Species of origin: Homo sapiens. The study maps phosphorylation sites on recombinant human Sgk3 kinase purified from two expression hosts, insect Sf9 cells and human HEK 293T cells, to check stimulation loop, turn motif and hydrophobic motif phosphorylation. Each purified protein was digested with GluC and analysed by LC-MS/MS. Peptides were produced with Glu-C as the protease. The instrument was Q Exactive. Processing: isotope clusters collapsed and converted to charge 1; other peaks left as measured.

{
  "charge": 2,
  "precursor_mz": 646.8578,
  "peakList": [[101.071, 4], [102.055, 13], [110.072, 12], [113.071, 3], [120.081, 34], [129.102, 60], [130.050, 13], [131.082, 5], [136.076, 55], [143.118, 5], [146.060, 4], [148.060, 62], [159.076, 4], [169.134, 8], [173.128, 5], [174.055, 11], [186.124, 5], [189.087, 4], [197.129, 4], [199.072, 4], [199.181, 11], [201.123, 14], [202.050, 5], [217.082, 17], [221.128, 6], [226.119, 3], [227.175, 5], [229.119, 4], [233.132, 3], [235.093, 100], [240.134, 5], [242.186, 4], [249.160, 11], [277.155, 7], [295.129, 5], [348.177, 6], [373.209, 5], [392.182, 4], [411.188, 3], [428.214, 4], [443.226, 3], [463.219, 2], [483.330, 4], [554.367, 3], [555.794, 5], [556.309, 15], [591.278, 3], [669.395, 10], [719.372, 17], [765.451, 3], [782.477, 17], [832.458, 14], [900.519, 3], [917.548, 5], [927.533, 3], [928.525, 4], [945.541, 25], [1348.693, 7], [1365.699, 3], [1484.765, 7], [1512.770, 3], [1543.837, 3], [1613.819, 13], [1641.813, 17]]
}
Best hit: LLKQADLYISE, 99%
Elemental formula: C59H97N13O19
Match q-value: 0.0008
Precursor neutral mass: 1291.701 Da
Stretches of unproven order: K3-Q4
Fragment ions: [(148.060, "y_1+"), (235.093, "y_2+"), (348.177, "y_3+"), (227.175, "b_2+"), (483.330, "b_4+"), (554.367, "b_5+"), (669.395, "b_6+"), (782.477, "b_7+"), (945.541, "b_8+"), (130.050, "y_1-H2O+"), (217.082, "y_2-H2O+"), (765.451, "b_7-NH3+"), (927.533, "b_8-H2O+"), (199.181, "a_2+"), (917.548, "a_8+"), (173.128, "internal IS-CO"), (201.123, "internal IS"), (229.119, "internal DL"), (242.186, "internal LK"), (249.160, "internal LY-CO"), (277.155, "internal LY"), (392.182, "internal DLY"), (428.214, "internal QADL"), (443.226, "internal KQAD"), (463.219, "internal ADLY"), (101.071, "imm(Q)"), (102.055, "imm(E)"), (136.076, "imm(Y)")]